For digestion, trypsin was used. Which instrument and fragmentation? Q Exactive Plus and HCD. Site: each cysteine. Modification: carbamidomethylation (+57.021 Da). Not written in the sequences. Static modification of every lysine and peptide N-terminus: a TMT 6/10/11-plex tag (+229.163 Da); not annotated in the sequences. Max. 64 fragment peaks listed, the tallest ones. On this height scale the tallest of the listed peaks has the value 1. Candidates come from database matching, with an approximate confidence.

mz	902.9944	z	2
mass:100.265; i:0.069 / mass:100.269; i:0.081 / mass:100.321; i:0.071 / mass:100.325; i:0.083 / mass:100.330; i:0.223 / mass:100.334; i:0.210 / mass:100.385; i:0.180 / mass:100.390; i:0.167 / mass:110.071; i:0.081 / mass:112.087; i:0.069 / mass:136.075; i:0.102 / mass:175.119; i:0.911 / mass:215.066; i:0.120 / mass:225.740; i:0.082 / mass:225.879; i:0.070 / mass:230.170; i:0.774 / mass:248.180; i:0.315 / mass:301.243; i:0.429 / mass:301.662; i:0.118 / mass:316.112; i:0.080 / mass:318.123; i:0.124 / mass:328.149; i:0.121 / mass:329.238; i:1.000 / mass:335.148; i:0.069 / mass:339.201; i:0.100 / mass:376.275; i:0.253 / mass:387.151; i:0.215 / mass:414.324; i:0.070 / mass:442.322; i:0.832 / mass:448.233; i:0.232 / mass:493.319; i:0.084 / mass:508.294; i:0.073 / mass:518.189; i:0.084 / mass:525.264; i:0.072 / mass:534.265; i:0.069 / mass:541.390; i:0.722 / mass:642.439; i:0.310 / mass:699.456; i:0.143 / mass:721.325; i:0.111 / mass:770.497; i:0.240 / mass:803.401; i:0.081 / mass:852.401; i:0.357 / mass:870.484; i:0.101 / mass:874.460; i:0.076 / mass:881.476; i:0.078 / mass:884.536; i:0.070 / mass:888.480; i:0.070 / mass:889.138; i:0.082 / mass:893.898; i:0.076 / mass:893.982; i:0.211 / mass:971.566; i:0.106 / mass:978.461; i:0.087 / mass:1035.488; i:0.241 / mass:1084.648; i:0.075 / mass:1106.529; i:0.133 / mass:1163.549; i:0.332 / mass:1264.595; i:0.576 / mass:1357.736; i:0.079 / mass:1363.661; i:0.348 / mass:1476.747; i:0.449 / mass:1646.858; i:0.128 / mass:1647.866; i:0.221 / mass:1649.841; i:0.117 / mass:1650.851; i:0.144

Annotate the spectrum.
| m/z | ion |
|---|---|
| 112.087 | imm. R-NH3 |
| 175.119 | y1 |
| 230.170 | whole tag |
| 301.243 | a1 |
| 318.123 | y2-NH3 |
| 329.238 | b1 |
| 335.148 | y2 |
| 414.324 | a2 |
| 442.322 | b2 |
| 448.233 | y3 |
| 541.390 | b3 |
| 642.439 | b4 |
| 699.456 | b5 |
| 721.325 | y6 |
| 770.497 | b6 |
| 884.536 | b8 |
| 893.982 | precursor-H2O 2+ |
| 971.566 | b9 |
| 978.461 | y9 |
| 1035.488 | y10 |
| 1084.648 | b10 |
| 1106.529 | y11 |
| 1163.549 | y12 |
| 1264.595 | y13 |
| 1357.736 | b13 |
| 1363.661 | y14 |
| 1476.747 | y15 |

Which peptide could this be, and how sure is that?
1) VLVTGAGGSIGSELCR - confident

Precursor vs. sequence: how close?
The mass error is +1.5 ppm, as the calculated m/z is 902.9931.

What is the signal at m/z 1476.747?
At m/z 1476.747: y15, corresponding to the last 15 residues (LVTGAGGSIGSELCR), charge 1+.